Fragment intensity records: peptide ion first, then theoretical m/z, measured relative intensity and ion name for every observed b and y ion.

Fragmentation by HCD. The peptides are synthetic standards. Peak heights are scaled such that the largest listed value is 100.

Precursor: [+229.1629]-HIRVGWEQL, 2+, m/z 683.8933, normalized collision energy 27
132.102 3 y1
260.160 10 y2
367.229 20 b1
480.313 9 b2
489.795 7 b6^2
554.317 64 b7^2
618.346 100 b8^2
636.414 7 b3
735.483 7 b4
887.473 6 y7
1000.557 20 y8
1107.626 6 b7

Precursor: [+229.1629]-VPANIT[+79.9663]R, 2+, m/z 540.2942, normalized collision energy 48
175.119 50 y1
329.239 100 b1
426.291 6 b2
497.328 22 b3
611.371 25 b4

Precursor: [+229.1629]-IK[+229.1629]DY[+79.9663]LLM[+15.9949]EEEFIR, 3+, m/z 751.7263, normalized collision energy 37
175.119 46 y1
288.203 5 y2
343.254 19 b1
350.760 12 b2^2
408.273 100 b3^2
435.271 19 y3
529.788 24 b4^2
564.314 20 y4
586.330 35 b5^2
642.872 39 b6^2
693.357 15 y5
716.390 10 b7^2
780.911 6 b8^2
815.539 3 b3
822.399 12 y6
845.432 6 b9^2
909.954 8 b10^2
983.488 2 b11^2
1040.030 3 b12^2
1284.737 2 b6
1438.632 2 y10

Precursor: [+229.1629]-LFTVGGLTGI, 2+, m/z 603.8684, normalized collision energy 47
132.102 27 y1
189.123 29 y2
290.171 5 y3
343.254 67 b1
490.323 64 b2
591.370 100 b3
690.439 23 b4
747.460 52 b5
804.482 64 b6
917.566 2 b7

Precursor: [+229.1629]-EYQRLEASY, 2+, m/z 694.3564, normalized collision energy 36
182.081 53 y1
269.113 52 y2
359.213 59 b1
403.722 61 b4^2
460.264 14 b5^2
522.276 62 b2
524.785 100 b6^2
560.303 30 b7^2
603.819 53 b8^2
650.335 47 b3
738.378 14 y6
866.437 42 y7
1029.500 91 y8
1048.562 20 b6

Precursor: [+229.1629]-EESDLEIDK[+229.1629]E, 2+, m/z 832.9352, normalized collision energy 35
148.060 6 y1
359.213 30 b1
488.255 26 b2
505.318 100 y2
575.287 6 b3
620.345 23 y3
690.314 65 b4
733.429 19 y4
759.409 21 b9^2
803.398 19 b5
862.472 10 y5
932.441 38 b6
975.556 23 y6
1045.525 16 b7
1090.583 4 y7
1160.552 40 b8
1177.615 12 y8
1306.658 7 y9

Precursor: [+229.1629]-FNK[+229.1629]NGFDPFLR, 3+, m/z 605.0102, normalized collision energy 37
175.119 17 y1
288.203 1 y2
377.239 3 b1
424.773 3 b3^2
481.795 3 b4^2
491.282 2 b2
510.306 4 b5^2
532.324 95 y4
583.840 5 b6^2
641.353 100 b7^2
689.880 3 b8^2
718.896 2 y10^2
763.414 7 b9^2
819.956 3 b10^2
851.441 1 y7
965.484 1 y8

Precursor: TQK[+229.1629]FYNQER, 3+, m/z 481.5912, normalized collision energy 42
175.119 83 y1
230.114 55 b2
294.189 52 b3^2
304.162 17 y2
355.167 2 y5^2
432.220 23 y3
546.263 100 y4
587.371 31 b3
607.330 54 y7^2
671.359 4 y8^2
709.326 70 y5
734.440 3 b4
856.395 38 y6

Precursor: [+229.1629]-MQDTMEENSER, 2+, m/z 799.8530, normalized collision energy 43
175.119 100 y1
304.162 12 y2
361.211 45 b1
391.194 14 y3
489.269 20 b2
505.237 35 y4
604.296 68 b3
634.279 24 y5
705.344 41 b4
763.322 5 y6
836.384 21 b5
894.362 7 y7
965.427 17 b6
995.410 31 y8
1094.470 8 b7
1110.437 4 y9
1208.512 2 b8
1238.495 4 y10

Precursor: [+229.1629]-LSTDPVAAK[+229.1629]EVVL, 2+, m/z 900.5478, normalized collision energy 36
231.170 3 y2
343.254 30 b1
430.286 14 b2
531.334 7 b3
646.361 100 b4
671.411 14 b9^2
735.932 45 b10^2
743.414 3 b5
785.466 33 b11^2
816.539 7 y5
835.000 18 b12^2
842.482 7 b6
887.576 7 y6
913.519 7 b7
958.613 7 y7
984.556 4 b8
1154.735 27 y9
1269.762 2 y10
1370.809 2 y11
1457.841 4 y12